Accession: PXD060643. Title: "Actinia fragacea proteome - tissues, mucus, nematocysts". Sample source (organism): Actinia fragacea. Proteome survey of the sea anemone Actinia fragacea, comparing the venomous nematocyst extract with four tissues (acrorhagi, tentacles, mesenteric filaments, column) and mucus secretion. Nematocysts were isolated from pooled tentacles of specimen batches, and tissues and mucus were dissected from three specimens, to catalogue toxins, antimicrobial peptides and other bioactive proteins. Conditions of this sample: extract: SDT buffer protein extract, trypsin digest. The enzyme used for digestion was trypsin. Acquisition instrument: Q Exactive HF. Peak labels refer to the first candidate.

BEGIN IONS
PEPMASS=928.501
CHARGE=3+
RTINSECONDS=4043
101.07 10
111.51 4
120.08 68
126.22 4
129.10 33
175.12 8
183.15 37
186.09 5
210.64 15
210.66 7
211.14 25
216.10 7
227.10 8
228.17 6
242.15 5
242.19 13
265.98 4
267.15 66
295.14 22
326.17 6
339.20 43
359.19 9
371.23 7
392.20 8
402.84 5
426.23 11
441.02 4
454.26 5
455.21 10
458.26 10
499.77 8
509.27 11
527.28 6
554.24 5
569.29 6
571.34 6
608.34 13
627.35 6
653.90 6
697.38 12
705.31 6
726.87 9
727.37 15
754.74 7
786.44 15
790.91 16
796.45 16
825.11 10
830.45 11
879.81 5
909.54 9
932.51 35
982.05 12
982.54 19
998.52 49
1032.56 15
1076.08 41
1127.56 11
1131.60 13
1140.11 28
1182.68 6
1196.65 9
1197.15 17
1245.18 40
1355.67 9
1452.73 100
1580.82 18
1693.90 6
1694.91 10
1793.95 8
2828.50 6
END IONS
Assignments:
175.12,y1
786.44,y6
998.52,y8
499.77,y8^2+
1127.56,y9
1355.67,y11
1452.73,y12
726.87,y12^2+
1580.82,y13
790.91,y13^2+
1693.90,y14
932.51,y16^2+
982.05,y17^2+
1032.56,y18^2+
1076.08,y19^2+
1140.11,y20^2+
1196.65,y21^2+
1245.18,y22^2+
830.45,y22^3+
295.14,b2
392.20,b3
1131.60,y20-NH3^2+
267.15,a2
183.15,internal-PL-CO
211.14,internal-PL
216.10,internal-QS
227.10,internal-PE
242.15,internal-LQ
242.19,internal-IK
326.17,internal-PEV
339.20,internal-PLQ
359.19,internal-STVA
371.23,internal-TVAV
426.23,internal-PLQS
454.26,internal-KPEV
455.21,internal-PEVE
527.28,internal-PLQST
101.07,imm Q
120.08,imm F
727.37,y12^2+ isotope
1197.15,y21^2+ isotope
1694.91,y14 isotope
Matches:
1. FFPLQSTVAVIKPEVEPDQQEIIR, 0.99
PTMs: none
Formula: C128H203N31O38
Intensity explained: 77%
Cleavages seen: 15 of 23
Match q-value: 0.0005